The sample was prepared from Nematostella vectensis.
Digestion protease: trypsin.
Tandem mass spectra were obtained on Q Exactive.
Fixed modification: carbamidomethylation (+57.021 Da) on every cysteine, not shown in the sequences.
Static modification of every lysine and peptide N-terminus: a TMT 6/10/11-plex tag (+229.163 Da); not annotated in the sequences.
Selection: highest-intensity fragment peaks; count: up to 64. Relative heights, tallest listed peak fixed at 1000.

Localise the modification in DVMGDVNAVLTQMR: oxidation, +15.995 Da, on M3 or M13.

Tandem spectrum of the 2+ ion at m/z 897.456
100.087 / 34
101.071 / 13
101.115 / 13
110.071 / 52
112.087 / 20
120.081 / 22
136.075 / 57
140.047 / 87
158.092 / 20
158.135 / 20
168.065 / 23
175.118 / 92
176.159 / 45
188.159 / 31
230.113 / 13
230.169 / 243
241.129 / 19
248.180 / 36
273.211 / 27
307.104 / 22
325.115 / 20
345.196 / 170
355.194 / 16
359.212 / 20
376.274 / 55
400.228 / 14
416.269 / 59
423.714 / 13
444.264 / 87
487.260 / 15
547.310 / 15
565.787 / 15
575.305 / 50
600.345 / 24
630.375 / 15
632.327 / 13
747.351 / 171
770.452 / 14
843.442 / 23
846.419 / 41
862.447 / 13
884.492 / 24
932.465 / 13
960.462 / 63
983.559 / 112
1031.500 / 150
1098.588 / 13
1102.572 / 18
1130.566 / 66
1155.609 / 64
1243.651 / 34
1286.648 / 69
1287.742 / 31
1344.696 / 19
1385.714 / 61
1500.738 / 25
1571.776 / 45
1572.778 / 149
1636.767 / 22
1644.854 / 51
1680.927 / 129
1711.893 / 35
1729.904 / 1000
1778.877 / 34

M13, not M3, is consistent with b(5) at 747.351, b(8) at 1031.500 and b(9) at 1130.566. The modification lies on M13, hence DVMGDVNAVLTQM[Oxidation]R.

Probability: 99%
Explained peaks:
m/z 101.071: immonium Q
m/z 112.087: immonium R-NH3
m/z 158.092: y(1)-NH3
m/z 175.118: y(1)
m/z 230.169: intact tag
m/z 345.196: b(1)
m/z 416.269: a(2)
m/z 444.264: b(2)
m/z 487.260: y(4)-CH4SO
m/z 547.310: a(3)
m/z 575.305: b(3)
m/z 600.345: y(5)-CH4SO
m/z 632.327: b(4)
m/z 747.351: b(5)
m/z 770.452: y(7)-CH4SO
m/z 846.419: b(6)
m/z 884.492: y(8)-CH4SO
m/z 932.465: a(7)
m/z 960.462: b(7)
m/z 983.559: y(9)-CH4SO
m/z 1031.500: b(8)
m/z 1098.588: y(10)-CH4SO
m/z 1102.572: a(9)
m/z 1130.566: b(9)
m/z 1155.609: y(11)-CH4SO
m/z 1243.651: b(10)
m/z 1286.648: y(12)-CH4SO
m/z 1344.696: b(11)
m/z 1385.714: y(13)-CH4SO